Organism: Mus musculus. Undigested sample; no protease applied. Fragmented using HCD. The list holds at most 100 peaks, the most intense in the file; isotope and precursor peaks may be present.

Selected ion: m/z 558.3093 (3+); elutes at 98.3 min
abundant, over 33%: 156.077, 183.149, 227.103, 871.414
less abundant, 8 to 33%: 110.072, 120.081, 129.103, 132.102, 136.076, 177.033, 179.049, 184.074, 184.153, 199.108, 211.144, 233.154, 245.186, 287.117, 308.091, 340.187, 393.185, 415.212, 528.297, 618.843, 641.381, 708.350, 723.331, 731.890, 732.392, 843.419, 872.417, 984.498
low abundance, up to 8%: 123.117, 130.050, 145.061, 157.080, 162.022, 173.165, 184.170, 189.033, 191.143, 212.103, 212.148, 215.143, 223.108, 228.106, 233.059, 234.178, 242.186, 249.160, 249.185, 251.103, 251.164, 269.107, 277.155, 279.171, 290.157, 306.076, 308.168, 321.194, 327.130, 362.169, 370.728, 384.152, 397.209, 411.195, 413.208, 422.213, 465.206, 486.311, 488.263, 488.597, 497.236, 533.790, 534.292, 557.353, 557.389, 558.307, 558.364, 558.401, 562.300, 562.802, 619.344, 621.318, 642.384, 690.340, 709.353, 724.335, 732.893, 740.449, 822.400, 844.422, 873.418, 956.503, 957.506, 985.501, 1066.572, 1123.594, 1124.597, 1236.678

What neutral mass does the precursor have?
Taking the proton mass 1.00728 off the m/z and then multiplying by 3 gives 1671.906 Da.

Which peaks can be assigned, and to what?
156.077 y1 +H, 287.117 y2 +M, 415.212 y3 +K, 528.297 y4 +L, 641.381 y5 +L, 321.194 y5++, 740.449 y6 +V, 370.728 y6++, 1066.572 y9 +PND, 533.790 y9++, 1123.594 y10 +G, 562.300 y10++, 1236.678 y11 +L, 618.843 y11++, 731.890 y13++ +PE, 488.263 y13+++, 211.144 b2 +PI, 269.107 y2-H2O, 183.149 a2, 558.307 precursor+++, 327.130 int. PND, 340.187 int. IPE, 384.152 int. GPND, 397.209 int. PELG, 486.311 int. LLKM, 110.072 immonium H, 157.080 y1 iso1, 184.153 a2 iso1, 212.148 b2 iso1, 488.597 y13+++ iso1, 534.292 y9++ iso1, 562.802 y10++ iso1, 619.344 y11++ iso1, 642.384 y5 iso1, 732.392 y13++ iso1, 732.893 y13++ iso2, 1124.597 y10 iso1

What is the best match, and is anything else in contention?
PIPELGPNDVLLKMH
Posterior probability: 0.99